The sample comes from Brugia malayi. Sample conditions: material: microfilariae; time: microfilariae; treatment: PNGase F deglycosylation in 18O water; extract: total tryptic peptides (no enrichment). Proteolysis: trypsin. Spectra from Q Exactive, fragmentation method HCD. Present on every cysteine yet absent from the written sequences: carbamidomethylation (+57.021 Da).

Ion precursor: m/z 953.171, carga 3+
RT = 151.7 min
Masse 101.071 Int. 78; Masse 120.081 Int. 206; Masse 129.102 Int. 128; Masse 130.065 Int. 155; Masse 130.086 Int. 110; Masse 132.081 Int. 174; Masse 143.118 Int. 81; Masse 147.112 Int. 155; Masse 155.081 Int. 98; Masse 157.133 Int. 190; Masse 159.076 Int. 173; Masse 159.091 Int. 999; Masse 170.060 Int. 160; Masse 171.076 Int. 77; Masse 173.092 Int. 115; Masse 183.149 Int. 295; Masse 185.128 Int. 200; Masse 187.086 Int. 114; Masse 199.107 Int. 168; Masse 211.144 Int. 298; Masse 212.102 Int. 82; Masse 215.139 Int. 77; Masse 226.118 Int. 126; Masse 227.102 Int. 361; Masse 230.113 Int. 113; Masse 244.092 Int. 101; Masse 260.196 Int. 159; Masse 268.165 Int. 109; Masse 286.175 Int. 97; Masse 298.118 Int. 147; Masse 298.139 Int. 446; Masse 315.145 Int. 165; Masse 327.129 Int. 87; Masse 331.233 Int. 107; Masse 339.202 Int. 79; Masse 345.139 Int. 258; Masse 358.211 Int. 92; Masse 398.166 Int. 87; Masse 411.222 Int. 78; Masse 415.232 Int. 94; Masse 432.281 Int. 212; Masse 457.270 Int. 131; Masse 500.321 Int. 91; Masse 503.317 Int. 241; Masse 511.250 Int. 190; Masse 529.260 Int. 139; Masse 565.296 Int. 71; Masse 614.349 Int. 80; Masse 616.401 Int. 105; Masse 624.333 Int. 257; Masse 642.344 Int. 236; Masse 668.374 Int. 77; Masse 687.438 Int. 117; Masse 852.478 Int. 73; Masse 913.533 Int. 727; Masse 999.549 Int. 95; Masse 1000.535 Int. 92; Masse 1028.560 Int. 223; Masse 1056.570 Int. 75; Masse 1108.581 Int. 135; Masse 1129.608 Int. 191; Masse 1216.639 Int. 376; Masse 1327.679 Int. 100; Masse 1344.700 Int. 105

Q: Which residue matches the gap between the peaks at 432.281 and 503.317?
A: The two peaks differ by 71.036; this matches alanine (A), residue mass 71.037.

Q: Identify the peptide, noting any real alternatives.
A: LATGADLPLFGLGTWQSTDPEALATALK (0.99)

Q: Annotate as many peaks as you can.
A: 101.071 (Imm-Q), 120.081 (Imm-F), 129.102 (y1-H2O), 130.086 (y1-NH3), 147.112 (y1), 155.081 (internal-AT-H2O), 157.133 (a2), 159.076 (internal-TG), 159.091 (Imm-W), 173.092 (internal-AT), 183.149 (internal-LP-CO), 185.128 (b2), 199.107 (internal-PE-CO), 211.144 (internal-LP), 212.102 (internal-ATG-H2O), 227.102 (internal-PE), 230.113 (internal-ATG), 244.092 (internal-GAD), 260.196 (y2), 268.165 (b3-H2O), 286.175 (b3), 298.139 (internal-PEA), 315.145 (internal-WQ), 331.233 (y3), 345.139 (internal-TGAD), 358.211 (internal-PLF), 411.222 (internal-PEAL), 415.232 (internal-PLFG), 432.281 (y4), 457.270 (y9^2), 503.317 (y5), 511.250 (b6-H2O), 529.260 (b6), 614.349 (a7), 616.401 (y6), 624.333 (b7-H2O), 642.344 (b7), 687.438 (y7), 852.478 (b9), 913.533 (y9), 999.549 (b10), 1028.560 (y10), 1056.570 (b11), 1108.581 (y21^2), 1129.608 (y11), 1216.639 (y12), 1327.679 (y13-NH3), 1344.700 (y13)

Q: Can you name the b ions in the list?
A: b2, b3, b6, b7, b9, b10 and b11.

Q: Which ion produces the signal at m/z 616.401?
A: The annotation at m/z 616.401 is y6, which stands for the last 6 residues (LATALK), charge 1+.

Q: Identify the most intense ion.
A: The ion Imm-W gives the peak at m/z 159.091; it corresponds to the immonium ion of tryptophan.